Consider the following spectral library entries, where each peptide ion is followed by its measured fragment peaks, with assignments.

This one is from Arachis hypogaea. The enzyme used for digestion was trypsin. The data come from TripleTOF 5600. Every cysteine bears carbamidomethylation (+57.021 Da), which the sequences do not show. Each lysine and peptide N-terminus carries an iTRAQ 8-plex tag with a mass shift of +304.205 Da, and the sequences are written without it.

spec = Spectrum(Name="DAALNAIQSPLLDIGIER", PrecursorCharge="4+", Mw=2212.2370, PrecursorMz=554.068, peaks=[(158.0894, 188, "y1-NH3"), (175.1164, 283, "y1"), (183.1503, 201), (198.0841, 161), (211.1422, 175), (219.1926, 187), (299.1707, 255, "internal ALN"), (305.2107, 228, "whole tag"), (418.3060, 173), (420.2237, 229), (420.2425, 579, "b1"), (439.2637, 296), (451.3154, 174), (451.3311, 201), (463.2801, 160, "a2"), (474.2720, 894, "y4"), (491.2750, 769, "b2"), (491.2986, 228), (562.2991, 296), (562.3145, 999, "b3"), (562.3317, 474), (587.3445, 202, "y5"), (587.3620, 525), (587.3800, 216), (675.3996, 539, "b4"), (702.3614, 175), (702.3797, 501, "y6"), (702.4008, 202), (763.4191, 150), (789.4492, 189, "b5"), (790.4738, 222), (815.4640, 498, "y7"), (860.4573, 255), (860.4867, 273, "b6"), (860.4946, 297), (860.5250, 188), (862.4828, 198), (973.5563, 160, "b7"), (1025.6127, 416, "y9"), (1113.6437, 173)])
Match confidence: 99%

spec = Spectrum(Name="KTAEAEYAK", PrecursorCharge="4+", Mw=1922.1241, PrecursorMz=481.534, peaks=[(102.0509, 61), (110.0672, 68), (136.0694, 999), (141.0929, 95), (143.1005, 102), (145.0981, 143), (147.1030, 82), (153.1017, 123), (159.1001, 68), (201.0861, 89, "internal AE"), (201.1784, 370), (203.1776, 143), (205.1889, 61), (219.1891, 430), (221.1868, 89), (305.2074, 164), (323.2173, 97), (369.2596, 152, "b1++"), (388.2761, 68), (451.3116, 718, "y1"), (452.3241, 81), (519.3243, 95), (520.3478, 75), (522.3460, 295, "y2"), (522.3706, 233), (541.3489, 83), (620.3459, 93), (685.3970, 68), (685.4249, 95, "y3"), (838.5576, 184, "b2"), (881.5884, 101, "a3"), (909.5837, 184), (909.6113, 136, "b3"), (934.5211, 99), (1010.6429, 148, "a4"), (1038.6362, 561, "b4"), (1109.6626, 314, "b5"), (1210.7349, 148), (1238.7311, 728, "b6"), (1401.8177, 88)])
Match confidence: 99%

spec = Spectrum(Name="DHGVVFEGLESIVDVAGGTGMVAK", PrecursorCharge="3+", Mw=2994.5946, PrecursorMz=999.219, peaks=[(201.1749, 318), (201.1878, 251), (203.1796, 252), (219.1932, 340), (255.0856, 296), (305.2138, 271, "whole tag"), (334.1424, 294, "internal FEG"), (418.2960, 272), (420.2232, 250), (420.2428, 497, "b1"), (451.3223, 999, "y1"), (522.3503, 568, "y2"), (573.2877, 339, "b8++"), (614.3251, 362, "b3"), (685.3996, 386, "a4"), (694.3676, 428, "b10++"), (713.3867, 387, "b4"), (737.8917, 498, "b11++"), (792.5171, 292), (809.4927, 319, "y5"), (812.4584, 460, "b5"), (812.4703, 703), (859.5327, 383), (901.5088, 295), (959.5248, 271, "b6"), (959.5486, 385), (967.5507, 303, "y7"), (980.5149, 274), (1024.5862, 817, "y8"), (1087.5441, 276), (1088.5836, 447, "b7"), (1095.6310, 305, "y9"), (1145.6044, 909, "b8"), (1145.6431, 443), (1170.5912, 325), (1230.6891, 322), (1388.7595, 339), (1456.7468, 860, "b11-H2O"), (1474.7897, 282, "b11"), (1570.8163, 360)])
Match confidence: 99%